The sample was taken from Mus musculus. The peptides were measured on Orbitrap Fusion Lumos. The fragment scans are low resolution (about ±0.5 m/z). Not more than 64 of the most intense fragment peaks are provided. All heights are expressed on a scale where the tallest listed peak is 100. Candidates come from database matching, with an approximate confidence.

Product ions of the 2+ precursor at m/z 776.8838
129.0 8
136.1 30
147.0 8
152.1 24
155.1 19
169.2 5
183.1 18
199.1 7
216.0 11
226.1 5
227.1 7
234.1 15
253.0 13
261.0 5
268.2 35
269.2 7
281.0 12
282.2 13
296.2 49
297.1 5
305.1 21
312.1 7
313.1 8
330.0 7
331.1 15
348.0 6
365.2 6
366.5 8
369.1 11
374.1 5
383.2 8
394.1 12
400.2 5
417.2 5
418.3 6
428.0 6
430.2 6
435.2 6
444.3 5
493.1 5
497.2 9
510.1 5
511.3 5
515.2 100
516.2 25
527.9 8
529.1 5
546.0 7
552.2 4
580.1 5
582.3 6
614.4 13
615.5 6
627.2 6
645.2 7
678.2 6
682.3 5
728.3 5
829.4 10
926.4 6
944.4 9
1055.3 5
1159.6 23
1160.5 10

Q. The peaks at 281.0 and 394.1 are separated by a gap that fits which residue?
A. Spacing 113.1 -> leucine or isoleucine (L/I), residue mass 113.1.

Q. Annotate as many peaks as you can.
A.
147.0,y1 +K
234.1,y2 +S
305.1,y3 +A
418.3,y4 +L
515.2,y5 +P
614.4,y6 +V
829.4,y8 +SQ
944.4,y9 +D
1159.6,y11 +SQ
281.0,b2 +S[Phospho]L
394.1,b3 +I
129.0,y1-H2O
216.0,y2-H2O
400.2,y4-H2O
497.2,y5-H2O
926.4,y9-H2O
183.1,b2-H3PO4
296.2,b3-H3PO4
383.2,b4-H3PO4
511.3,b5-H3PO4
253.0,a2
516.2,y5 isotope
615.5,y6 isotope
1160.5,y11 isotope

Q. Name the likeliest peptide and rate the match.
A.
1. S[Phospho]LISQDSQVPLASK | 99%

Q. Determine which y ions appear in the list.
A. y1, y2, y3, y4, y5, y6, y8, y9 and y11.

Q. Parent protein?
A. Inner centromere protein (Incenp, Q9WU62), residues 284 to 297.